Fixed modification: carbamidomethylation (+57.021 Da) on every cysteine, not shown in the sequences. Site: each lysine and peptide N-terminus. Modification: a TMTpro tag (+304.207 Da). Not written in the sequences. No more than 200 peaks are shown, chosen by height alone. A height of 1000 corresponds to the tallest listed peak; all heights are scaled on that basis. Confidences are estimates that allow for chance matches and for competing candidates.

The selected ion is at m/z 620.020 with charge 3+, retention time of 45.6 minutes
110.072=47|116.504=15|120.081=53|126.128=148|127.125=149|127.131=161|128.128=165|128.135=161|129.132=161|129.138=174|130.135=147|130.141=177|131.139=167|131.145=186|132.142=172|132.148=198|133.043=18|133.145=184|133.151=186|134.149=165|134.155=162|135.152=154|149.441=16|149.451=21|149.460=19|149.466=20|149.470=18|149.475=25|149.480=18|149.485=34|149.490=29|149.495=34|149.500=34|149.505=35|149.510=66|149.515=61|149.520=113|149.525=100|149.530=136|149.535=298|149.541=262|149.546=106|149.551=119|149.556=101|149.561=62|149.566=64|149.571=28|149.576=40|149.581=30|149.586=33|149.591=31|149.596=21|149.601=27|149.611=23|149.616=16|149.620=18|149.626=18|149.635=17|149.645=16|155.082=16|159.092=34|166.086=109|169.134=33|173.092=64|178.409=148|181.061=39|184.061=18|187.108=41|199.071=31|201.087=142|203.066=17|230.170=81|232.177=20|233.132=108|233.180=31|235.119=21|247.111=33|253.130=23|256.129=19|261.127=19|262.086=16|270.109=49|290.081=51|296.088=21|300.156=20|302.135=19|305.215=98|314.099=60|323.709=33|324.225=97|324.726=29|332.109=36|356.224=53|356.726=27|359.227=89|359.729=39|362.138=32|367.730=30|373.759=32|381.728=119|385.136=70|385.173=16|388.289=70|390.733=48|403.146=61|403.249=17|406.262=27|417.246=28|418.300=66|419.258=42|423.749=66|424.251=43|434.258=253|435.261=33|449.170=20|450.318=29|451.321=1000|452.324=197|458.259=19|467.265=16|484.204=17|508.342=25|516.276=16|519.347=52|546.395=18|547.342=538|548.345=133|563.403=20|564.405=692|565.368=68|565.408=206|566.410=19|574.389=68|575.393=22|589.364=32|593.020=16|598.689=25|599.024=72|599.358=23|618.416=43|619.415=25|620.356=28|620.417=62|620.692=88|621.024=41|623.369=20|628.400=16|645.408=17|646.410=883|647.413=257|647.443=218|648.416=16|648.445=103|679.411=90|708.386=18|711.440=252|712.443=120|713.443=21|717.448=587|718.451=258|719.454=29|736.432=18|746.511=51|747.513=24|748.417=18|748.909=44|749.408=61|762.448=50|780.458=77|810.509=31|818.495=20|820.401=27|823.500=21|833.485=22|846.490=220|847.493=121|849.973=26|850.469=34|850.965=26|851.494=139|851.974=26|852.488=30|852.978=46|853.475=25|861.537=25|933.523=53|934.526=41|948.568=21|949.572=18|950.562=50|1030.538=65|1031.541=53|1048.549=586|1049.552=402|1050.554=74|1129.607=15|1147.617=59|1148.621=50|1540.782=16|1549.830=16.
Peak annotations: y1 = 451.321, y2 = 564.405, y3 = 711.440, y3^2 = 356.224, y4 = 810.509, b1 = 434.258, b2 = 547.342, b3 = 646.410, b4 = 717.448, b5 = 846.490, b6 = 933.523, b7 = 1048.549, b8 = 1147.617, y2-H2O = 546.395, y3-CH4SO = 647.443, y3-CH4SO^2 = 324.225, y4-CH4SO = 746.511, y5-CH4SO = 861.537, y6-CH4SO = 948.568, b3-H2O = 628.400, b7-H2O = 1030.538, b8-H2O = 1129.607, a1 = 406.262, a2 = 519.347, a3 = 618.416, a5 = 818.495, prec-CH4SO^3 = 598.689, int AE-CO = 173.092, int AE = 201.087, int SD = 203.066, int M(+15.99)L-CO = 233.132, int VM(+15.99) = 247.111, int M(+15.99)L = 261.127, int VAE = 300.156, int SDV = 302.135, int ESD-H2O = 314.099, int ESD = 332.109, int DVM(+15.99) = 362.138, int AESD = 403.146, int SDVM(+15.99) = 449.170, tag ion = 305.215, tag reporter = 126.128, tag reporter = 127.125, tag reporter = 127.131, tag reporter = 128.128, tag reporter = 128.135, tag reporter = 129.132, tag reporter = 129.138, tag reporter = 130.135, tag reporter = 130.141, tag reporter = 131.139, tag reporter = 131.145, tag reporter = 132.142, tag reporter = 132.148, tag reporter = 133.145, tag reporter = 133.151, tag reporter = 134.149, tag reporter = 134.155, tag reporter = 135.152, y3-CH4SO^2+i = 324.726, y3^2+i = 356.726, b1+i = 435.261, y1+i = 452.324, b2+i = 548.345, y2+i = 565.408, y2+2i = 566.410, a3+i = 619.415, b3+i = 647.413, b3+2i = 648.416, y3-CH4SO+i = 648.445, y3+i = 712.443, y3+2i = 713.443, b4+i = 718.451, b4+2i = 719.454, y4-CH4SO+i = 747.513, b5+i = 847.493, b6+i = 934.526, y6-CH4SO+i = 949.572, b7-H2O+i = 1031.541, b7+i = 1049.552, b7+2i = 1050.554, b8+i = 1148.621
Best hit: EIVAESDVM(+15.99)LK
Assignment confidence: 99%
Modifications: oxidation on M9; Backbone bonds with an ion: 10 of 10; Source protein: Cytosolic 5'-nucleotidase 3A (NT5C3A, Q9H0P0); Location: 172-182; Organism: Homo sapiens; Measured neutral mass: 1857.038 Da; Order not shown by the fragments: none

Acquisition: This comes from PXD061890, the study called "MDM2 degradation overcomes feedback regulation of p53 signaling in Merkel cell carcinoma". Sample species: Homo sapiens. Enzyme: trypsin. Peptides were fragmented with HCD and the spectra were recorded on Orbitrap Fusion Lumos.